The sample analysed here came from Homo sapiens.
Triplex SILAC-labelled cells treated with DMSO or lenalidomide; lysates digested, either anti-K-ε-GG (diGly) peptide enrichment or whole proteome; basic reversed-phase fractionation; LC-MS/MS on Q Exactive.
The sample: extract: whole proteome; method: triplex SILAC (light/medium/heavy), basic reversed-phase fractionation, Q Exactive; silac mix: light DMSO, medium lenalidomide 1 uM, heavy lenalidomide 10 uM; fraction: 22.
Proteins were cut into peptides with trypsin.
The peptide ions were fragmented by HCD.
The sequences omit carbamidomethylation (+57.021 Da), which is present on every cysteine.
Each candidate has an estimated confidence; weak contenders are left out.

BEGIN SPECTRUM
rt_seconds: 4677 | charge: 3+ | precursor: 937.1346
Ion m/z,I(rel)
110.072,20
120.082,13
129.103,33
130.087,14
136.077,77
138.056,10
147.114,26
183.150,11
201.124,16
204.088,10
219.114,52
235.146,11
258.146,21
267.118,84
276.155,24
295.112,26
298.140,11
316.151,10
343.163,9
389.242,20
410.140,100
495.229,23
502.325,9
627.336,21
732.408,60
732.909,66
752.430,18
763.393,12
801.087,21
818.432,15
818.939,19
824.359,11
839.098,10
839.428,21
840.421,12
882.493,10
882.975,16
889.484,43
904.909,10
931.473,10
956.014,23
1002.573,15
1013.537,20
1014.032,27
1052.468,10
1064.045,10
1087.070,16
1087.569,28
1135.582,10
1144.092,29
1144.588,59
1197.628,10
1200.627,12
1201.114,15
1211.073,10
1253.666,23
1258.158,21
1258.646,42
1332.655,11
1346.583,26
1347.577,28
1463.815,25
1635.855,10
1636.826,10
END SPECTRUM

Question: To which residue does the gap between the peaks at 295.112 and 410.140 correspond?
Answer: For a gap of 115.028, the match is aspartate (D), with residue mass 115.027.

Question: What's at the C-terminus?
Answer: Lysine, i.e. K.

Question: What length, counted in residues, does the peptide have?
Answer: 24 residues long.

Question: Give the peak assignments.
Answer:
- 410.14: b3
- 267.12: a2
- 136.08: Imm-Y
- 732.91: y13^2+ iso1
- 732.41: y13^2+
- 1144.59: y20^2+ iso1
- 889.48: y7
- 129.10: y1-18
- 1144.09: y20^2+
- 1087.57: y19^2+ iso1
- 1347.58: b11 iso1
- 1014.03: y18^2+ iso1
- 295.11: b2
- 147.11: y1
- 1346.58: b11
- 1463.82: y13
- 276.16: y2
- 956.01: y17^2+
- 1253.67: y11
- 258.15: y2-18
- 839.43: y22^3+ iso1
- 1258.16: y22^2+
- 627.34: y11^2+
- 389.24: y3
- 1013.54: y18^2+
- 110.07: Imm-H
- 818.94: y15^2+ iso1
- 752.43: y6
- 1087.07: y19^2+
- 1002.57: y8
- 818.43: y15^2+
- 130.09: y1-17
- 120.08: Imm-F
- 1200.63: y21^2+
- 1211.07: b21^2+
- 882.49: y16^2+
- 931.47: precursor-17^3+
- 839.10: y22^3+
- 1635.86: y15
- 1135.58: y20-17^2+
- 343.16: DIN internal
- 502.33: y4

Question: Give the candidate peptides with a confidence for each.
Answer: YMDINFDFKGDPIGGHIHSYLLEK
Confidence in the match: secure
Lower-ranked matches: n/a